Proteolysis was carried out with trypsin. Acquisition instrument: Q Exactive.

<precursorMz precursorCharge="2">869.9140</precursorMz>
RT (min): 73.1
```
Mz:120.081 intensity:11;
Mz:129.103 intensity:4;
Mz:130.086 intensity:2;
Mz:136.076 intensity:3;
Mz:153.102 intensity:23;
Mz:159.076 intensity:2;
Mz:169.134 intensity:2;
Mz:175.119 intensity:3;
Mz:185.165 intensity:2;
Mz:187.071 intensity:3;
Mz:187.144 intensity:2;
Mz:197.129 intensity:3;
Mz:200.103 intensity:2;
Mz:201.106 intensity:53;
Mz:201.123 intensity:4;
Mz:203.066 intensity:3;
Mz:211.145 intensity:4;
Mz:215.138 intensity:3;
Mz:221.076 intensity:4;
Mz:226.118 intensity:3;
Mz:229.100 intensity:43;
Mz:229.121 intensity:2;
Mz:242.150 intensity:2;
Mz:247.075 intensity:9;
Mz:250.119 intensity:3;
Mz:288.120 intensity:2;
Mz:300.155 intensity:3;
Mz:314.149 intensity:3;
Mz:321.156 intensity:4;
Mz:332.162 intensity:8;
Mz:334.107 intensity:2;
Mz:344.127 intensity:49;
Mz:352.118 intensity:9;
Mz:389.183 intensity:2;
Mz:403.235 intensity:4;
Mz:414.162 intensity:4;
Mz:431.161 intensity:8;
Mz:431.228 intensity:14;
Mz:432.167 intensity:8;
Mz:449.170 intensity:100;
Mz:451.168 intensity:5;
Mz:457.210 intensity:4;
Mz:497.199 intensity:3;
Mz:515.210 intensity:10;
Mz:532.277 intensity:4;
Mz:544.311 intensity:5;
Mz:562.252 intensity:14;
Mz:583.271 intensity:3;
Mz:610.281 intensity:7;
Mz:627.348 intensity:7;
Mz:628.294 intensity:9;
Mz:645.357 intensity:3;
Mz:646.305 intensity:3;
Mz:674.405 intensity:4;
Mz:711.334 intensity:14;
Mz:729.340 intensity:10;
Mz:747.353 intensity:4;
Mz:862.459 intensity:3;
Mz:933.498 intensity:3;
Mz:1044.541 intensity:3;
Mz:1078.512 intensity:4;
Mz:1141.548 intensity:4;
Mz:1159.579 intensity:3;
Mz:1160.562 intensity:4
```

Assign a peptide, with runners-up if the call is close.
TGSGETITPSFVLPMDS
Estimated confidence: 99%

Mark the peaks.
449.17 [y4]; 344.13 [PMD internal]; 562.25 [y5]; 431.23 [PSFV internal]; 120.08 [immonium F]; 729.34 [b8-H2O]; 515.21 [b6-H2O]; 352.12 [y3]; 628.29 [b7-H2O]; 332.16 [PSF internal]; 431.16 [y4-H2O]; 544.31 [PSFVL internal]; 221.08 [y2]; 1078.51 [b11]; 457.21 [LPMD internal]; 414.16 [b5-H2O]; 747.35 [b8]; 314.15 [PSF-H2O internal]; 203.07 [y2-H2O]; 646.31 [b7]; 288.12 [GET internal]; 334.11 [y3-H2O]; 159.08 [b2]

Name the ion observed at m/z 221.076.
Ion: y2. m/z: 221.076. Corresponds to the last 2 residues (DS), charge 1+.